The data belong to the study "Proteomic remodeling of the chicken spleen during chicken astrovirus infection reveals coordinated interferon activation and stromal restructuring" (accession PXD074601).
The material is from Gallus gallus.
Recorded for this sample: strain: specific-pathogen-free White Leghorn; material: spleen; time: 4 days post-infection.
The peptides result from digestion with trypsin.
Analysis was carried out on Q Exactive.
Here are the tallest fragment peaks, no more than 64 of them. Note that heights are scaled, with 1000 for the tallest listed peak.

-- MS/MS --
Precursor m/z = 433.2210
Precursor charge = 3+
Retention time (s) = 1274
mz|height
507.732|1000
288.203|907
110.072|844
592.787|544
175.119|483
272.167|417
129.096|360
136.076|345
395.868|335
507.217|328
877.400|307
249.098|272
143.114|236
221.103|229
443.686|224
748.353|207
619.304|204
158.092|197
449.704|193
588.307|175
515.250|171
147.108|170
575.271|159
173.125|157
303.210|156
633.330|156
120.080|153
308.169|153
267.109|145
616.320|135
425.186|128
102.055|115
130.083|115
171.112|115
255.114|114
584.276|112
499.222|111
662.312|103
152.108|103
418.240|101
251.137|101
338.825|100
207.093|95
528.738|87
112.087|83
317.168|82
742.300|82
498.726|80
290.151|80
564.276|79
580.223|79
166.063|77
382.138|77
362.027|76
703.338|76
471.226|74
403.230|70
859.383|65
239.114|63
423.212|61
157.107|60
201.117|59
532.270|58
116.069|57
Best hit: LGIHEDSQN[+0.9840]RK [99%]
Modifications: deamidation on N9
Calculated mass: 1296.6422 Da
Share of listed intensity explained: 37%
Cleavages seen: 8 of 10
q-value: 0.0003
Species: Gallus gallus
Ions assigned:
303.210 y2
152.108 y2++
418.240 y3
633.330 y5
317.168 y5++
748.353 y6
877.400 y7
507.732 y8++
338.825 y8+++
564.276 y9++
592.787 y10++
171.112 b2
859.383 y7-H2O
498.726 y8-H2O++
499.222 y8-NH3++
584.276 y10-NH3++
308.169 GIH internal
102.055 Imm-E
110.072 Imm-H
112.087 Imm-R-NH3